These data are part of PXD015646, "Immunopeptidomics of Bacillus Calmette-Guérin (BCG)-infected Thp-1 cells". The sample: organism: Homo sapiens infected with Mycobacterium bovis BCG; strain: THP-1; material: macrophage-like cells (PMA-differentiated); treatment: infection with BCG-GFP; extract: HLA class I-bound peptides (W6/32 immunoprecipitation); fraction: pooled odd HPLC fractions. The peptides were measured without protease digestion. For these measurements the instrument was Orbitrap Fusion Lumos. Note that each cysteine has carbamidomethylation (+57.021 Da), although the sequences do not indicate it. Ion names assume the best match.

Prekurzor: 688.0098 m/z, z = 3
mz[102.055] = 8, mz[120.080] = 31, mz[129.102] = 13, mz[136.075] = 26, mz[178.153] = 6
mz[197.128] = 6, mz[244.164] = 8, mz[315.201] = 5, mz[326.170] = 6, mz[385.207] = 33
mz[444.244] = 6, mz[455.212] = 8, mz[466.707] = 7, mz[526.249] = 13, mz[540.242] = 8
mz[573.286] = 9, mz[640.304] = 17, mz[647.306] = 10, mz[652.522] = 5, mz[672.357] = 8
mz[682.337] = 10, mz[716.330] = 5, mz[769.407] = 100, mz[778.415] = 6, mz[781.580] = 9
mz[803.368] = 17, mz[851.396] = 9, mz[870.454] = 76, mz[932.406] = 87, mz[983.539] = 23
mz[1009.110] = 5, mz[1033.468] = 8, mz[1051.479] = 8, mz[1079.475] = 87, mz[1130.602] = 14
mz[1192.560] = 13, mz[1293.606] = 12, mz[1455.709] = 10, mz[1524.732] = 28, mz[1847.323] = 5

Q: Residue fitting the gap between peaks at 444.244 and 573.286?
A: The match is glutamate (E): gap 129.042, residue mass 129.043.

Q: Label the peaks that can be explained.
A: 769.407 -> y(7); 932.406 -> b(8); 1079.475 -> b(9); 870.454 -> y(8); 385.207 -> y(7)^2; 120.080 -> imm. F; 136.075 -> imm. Y; 983.539 -> y(9); 803.368 -> b(7); 640.304 -> b(6); 1130.602 -> y(10); 526.249 -> PVEEA internal; 129.102 -> y(1)-H2O; 1192.560 -> b(10); 1293.606 -> b(11); 682.337 -> p-NH3^3; 647.306 -> b(11)^2; 573.286 -> y(5); 540.242 -> b(9)^2; 455.212 -> PVEE internal; 244.164 -> y(2); 102.055 -> imm. E; 672.357 -> y(6); 1051.479 -> a(9); 466.707 -> b(8)^2; 444.244 -> y(4); 326.170 -> PVE internal; 197.128 -> PV internal; 315.201 -> y(3)

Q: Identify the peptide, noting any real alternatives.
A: GPRAEEYEFLTPVEEAPK
Est. probability: 0.99
Alternatives: none close